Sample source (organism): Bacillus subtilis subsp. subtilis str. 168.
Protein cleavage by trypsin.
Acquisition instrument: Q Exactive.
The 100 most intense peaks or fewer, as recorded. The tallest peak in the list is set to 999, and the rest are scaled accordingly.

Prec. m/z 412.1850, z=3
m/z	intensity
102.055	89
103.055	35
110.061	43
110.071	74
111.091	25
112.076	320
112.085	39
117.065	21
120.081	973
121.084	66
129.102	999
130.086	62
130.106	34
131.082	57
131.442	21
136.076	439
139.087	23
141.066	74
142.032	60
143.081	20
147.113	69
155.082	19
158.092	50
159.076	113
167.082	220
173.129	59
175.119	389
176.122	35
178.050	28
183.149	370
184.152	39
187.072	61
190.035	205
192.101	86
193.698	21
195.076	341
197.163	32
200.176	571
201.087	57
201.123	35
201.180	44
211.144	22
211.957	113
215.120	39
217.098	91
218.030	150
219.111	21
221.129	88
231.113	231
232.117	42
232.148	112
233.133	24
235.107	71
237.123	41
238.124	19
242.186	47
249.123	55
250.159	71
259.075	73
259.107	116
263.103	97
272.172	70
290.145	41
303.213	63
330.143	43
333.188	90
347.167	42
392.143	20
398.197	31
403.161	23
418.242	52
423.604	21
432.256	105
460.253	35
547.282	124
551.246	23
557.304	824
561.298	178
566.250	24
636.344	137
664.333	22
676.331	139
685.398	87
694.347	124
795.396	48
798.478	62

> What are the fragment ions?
[(147.11, "y1 +K"), (303.21, "y2 +R"), (418.24, "y3 +D"), (547.28, "y4 +E"), (694.35, "y5 +F"), (795.40, "y6 +T"), (129.10, "y1-H2O"), (130.09, "y1-NH3"), (259.08, "b2-H2O"), (102.06, "a1"), (392.14, "internal-FED"), (112.09, "immonium R-NH3"), (120.08, "immonium F"), (136.08, "immonium Y"), (121.08, "immonium F 13C"), (130.11, "y1-H2O 13C")]

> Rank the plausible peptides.
* EM(ox)YTFEDRK (0.99)

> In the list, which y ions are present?
y1, y2, y3, y4, y5 and y6.

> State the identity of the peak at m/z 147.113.
m/z 147.113: y1, the last residue (K), charge 1+.